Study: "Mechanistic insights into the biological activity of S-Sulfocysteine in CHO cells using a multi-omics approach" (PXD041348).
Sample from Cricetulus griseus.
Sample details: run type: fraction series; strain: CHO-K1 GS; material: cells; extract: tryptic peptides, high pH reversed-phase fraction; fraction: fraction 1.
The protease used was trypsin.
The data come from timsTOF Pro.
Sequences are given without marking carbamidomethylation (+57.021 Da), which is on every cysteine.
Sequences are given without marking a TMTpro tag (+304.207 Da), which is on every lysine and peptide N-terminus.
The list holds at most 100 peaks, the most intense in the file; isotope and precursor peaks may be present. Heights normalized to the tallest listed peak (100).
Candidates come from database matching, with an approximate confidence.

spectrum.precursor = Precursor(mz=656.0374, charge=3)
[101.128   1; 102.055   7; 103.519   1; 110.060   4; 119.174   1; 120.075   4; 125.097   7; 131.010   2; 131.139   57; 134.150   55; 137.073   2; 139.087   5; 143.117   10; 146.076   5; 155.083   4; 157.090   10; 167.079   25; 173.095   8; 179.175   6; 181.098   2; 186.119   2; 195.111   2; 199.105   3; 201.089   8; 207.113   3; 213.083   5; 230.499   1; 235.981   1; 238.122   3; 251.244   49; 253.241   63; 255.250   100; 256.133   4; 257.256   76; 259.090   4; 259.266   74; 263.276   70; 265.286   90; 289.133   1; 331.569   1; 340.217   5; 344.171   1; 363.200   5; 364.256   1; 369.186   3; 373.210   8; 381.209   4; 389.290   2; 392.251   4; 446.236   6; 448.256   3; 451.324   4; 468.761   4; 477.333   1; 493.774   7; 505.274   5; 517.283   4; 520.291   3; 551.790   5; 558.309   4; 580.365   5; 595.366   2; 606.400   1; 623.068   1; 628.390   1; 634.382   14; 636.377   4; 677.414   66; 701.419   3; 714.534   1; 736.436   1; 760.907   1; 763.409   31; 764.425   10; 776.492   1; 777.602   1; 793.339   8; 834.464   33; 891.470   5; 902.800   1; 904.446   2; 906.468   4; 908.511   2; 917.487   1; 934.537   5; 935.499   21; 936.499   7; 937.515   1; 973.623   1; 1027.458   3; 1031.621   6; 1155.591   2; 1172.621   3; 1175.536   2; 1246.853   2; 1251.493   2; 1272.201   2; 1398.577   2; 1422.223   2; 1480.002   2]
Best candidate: SIEEATPSAVPEK
Confidence in the match: almost certain
Modifications: only the fixed ones
Formula: C74[13C]14H146N16[15N]4O29
Monoisotopic mass: 1965.0916 Da
Mass error: -0.6 ppm
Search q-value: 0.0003
Measured neutral mass: 1965.090 Da
Stretches of unproven order: I2-E3, S8-A9
Marked peaks: 102.055 imm(E), 131.139 reporter, 134.150 reporter, 238.122 internal PSA-H2O, 256.133 internal PSA, 364.256 a1, 392.251 b1, 451.324 y1, 477.333 a2, 558.309 y8-NH3(2+), 580.365 y2, 634.382 b3, 677.414 y3, 763.409 b4, 776.492 y4, 834.464 b5, 917.487 b6-H2O, 934.537 y6, 935.499 b6, 936.499 b6 isotope, 1031.621 y7, 1172.621 b9-H2O